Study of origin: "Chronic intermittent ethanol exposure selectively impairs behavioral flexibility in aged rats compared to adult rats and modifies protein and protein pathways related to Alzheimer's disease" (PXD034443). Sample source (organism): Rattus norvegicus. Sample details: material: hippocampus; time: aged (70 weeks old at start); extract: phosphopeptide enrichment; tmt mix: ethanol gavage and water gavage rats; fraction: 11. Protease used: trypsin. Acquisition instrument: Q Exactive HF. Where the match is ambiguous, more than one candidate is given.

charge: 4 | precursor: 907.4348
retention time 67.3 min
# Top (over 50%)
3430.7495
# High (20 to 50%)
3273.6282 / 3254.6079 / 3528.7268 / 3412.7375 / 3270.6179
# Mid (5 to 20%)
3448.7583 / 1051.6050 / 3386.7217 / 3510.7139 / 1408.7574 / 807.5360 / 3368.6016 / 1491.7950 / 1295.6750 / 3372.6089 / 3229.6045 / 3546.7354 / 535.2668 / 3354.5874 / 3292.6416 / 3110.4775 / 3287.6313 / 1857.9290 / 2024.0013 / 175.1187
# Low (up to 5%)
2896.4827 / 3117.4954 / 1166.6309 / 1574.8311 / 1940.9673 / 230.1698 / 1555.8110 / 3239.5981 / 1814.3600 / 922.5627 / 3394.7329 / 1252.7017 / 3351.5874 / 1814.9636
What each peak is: y1 = 175.1187 | y4 = 807.5360 | y5 = 922.5627 | y6 = 1051.6050 | y7 = 1166.6309 | y8 = 1295.6750 | y9 = 1408.7574 | y10-H3PO4 = 1491.7950 | y15-H3PO4 = 2024.0013 | y22-H3PO4 = 3110.4775
What it could be: {"(+304.21)-NDGVK(+304.21)ESS(+79.97)ESTNTT(+79.97)IEDEDTK(+304.21)VR": "unlikely", "(+304.21)-NDGVK(+304.21)ES(+79.97)SESTNTT(+79.97)IEDEDTK(+304.21)VR": "unlikely", "(+304.21)-NDGVK(+304.21)ESS(+79.97)ES(+79.97)TNTTIEDEDTK(+304.21)VR": "unlikely", "(+304.21)-NDGVK(+304.21)ES(+79.97)SES(+79.97)TNTTIEDEDTK(+304.21)VR": "unlikely"}
Precursor neutral mass: 3625.710 Da